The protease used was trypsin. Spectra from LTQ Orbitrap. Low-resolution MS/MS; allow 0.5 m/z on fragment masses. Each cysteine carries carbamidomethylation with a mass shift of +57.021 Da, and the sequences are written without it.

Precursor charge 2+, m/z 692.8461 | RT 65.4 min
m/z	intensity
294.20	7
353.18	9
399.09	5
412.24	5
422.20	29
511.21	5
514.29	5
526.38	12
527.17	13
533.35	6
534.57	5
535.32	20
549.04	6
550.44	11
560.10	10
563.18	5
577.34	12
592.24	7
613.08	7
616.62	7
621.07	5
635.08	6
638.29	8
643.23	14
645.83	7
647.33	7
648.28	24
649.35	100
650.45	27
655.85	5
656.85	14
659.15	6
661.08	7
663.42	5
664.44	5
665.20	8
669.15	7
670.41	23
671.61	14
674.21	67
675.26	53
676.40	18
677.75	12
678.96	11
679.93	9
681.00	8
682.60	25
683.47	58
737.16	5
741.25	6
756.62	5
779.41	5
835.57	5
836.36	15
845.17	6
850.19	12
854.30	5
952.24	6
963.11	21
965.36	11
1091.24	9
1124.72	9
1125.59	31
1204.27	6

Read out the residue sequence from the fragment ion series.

Precursor record: m/z 692.8461 | charge 2+ | neutral mass 1383.678 Da.

Starting from water plus a proton (19.018), the y series reads from the C-terminus:
y2 294.20: +275.18 = a gap that fits C(+57.02) + D, or F + K/Q, or K/Q + M(+15.99) (order open)
y3 422.20: +128.00 = K/Q
y4 535.32: +113.12 = L/I
y5 648.28: +112.96 = L/I
y6 779.41: +131.13 = M
y7 836.36: +56.95 = G
y8 965.36: +129.00 = E
y9 1125.59: +160.23 = C(+57.02)
Whole peptide (MH+) minus the last y ion: 259.09 = a gap that fits C(+57.02) + V, or K/Q + M (order open)

b series, reading in from the N-terminus, initial value a proton (1.007):
b(n) 549.04: +548.03 = a gap, left open
b(n) 737.16: +188.12 = a gap that fits G + M, or S + T (order open)
b(n) 850.19: +113.03 = L/I
b(n) 963.11: +112.92 = L/I
b(n) 1091.24: +128.13 = K/Q
b(n) 1204.27: +113.03 = L/I
Difference between MH+ less water and the last b ion: 162.40 = a gap, left open

These singly charged ions give only part of the sequence: <gap 259.09>CEGMLL(K/Q)L<gap 162.40>. I and L are not distinguished.

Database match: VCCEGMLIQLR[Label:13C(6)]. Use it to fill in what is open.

- VC[Carbamidomethyl]: calculated 259.099, observed 259.09
- R[Label:13C(6)]: calculated 162.121, observed 162.40
The whole peptide comes to 1383.677 Da, against 1383.678 measured.

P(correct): 0.99
Labelled peaks: 683.47 -> parent-H2O(2+); 1125.59 -> y9; 422.20 -> y3; 648.28 -> y5; 963.11 -> b8; 535.32 -> y4; 836.36 -> y7; 643.23 -> y10(2+); 850.19 -> b7; 965.36 -> y8; 1091.24 -> b9; 294.20 -> y2; 549.04 -> b4; 1204.27 -> b10; 737.16 -> b6; 779.41 -> y6; 563.18 -> y9(2+)